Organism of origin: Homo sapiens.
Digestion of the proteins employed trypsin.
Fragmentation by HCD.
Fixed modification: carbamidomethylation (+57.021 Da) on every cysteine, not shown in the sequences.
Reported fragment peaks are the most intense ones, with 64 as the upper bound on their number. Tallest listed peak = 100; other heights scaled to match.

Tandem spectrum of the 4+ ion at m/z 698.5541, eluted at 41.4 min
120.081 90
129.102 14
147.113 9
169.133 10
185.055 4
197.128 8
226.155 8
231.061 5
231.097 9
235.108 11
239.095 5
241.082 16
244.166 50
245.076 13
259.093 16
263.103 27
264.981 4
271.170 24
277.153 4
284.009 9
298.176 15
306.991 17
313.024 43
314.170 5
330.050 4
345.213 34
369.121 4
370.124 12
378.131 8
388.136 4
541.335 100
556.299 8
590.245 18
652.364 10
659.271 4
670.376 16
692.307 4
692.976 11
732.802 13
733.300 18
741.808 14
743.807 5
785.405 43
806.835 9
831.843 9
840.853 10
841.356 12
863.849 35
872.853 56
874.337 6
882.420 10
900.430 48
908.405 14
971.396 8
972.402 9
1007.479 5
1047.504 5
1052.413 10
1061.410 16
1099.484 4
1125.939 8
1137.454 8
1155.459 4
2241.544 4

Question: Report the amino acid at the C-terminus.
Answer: That is lysine (K).

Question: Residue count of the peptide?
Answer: The peptide is 23 residues long.

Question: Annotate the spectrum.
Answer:
ion	m/z
imm F	120.081
y1-H2O	129.102
y1	147.113
PV-CO internal	169.133
PV internal	197.128
y2-H2O	226.155
DD internal	231.061
a2	231.097
FD-CO internal	235.108
b2-H2O	241.082
y2	244.166
DE internal	245.076
b2	259.093
FD internal	263.103
y5²⁺	271.170
PVT internal	298.176
y3	345.213
b3-H2O	370.124
DFD internal	378.131
b3	388.136
y5	541.335
PTEFD internal	590.245
y6-H2O	652.364
y6	670.376
b12-H2O²⁺	732.802
b12-NH3²⁺	733.300
b12²⁺	741.808
y7	785.405
b13-NH3²⁺	806.835
b14-H2O²⁺	863.849
b14²⁺	872.853
y8-H2O	882.420
y8	900.430
y9	1047.504
b17-H2O²⁺	1052.413
b17²⁺	1061.410
b18²⁺	1125.939
b9-H2O	1137.454
b9	1155.459

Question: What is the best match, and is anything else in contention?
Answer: EEEEEKPHM[Oxidation]PTEFDFDDEPVTPK
Conf.: 99%
Also possible: none in contention

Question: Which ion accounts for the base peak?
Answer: The annotation at m/z 541.335 is y5, which stands for the last 5 residues (PVTPK), charge 1+.

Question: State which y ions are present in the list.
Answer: y1, y2, y3, y5, y6, y7, y8 and y9.

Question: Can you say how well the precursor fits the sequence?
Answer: Taking 698.5536 as the calculated m/z, the error equals +0.7 ppm.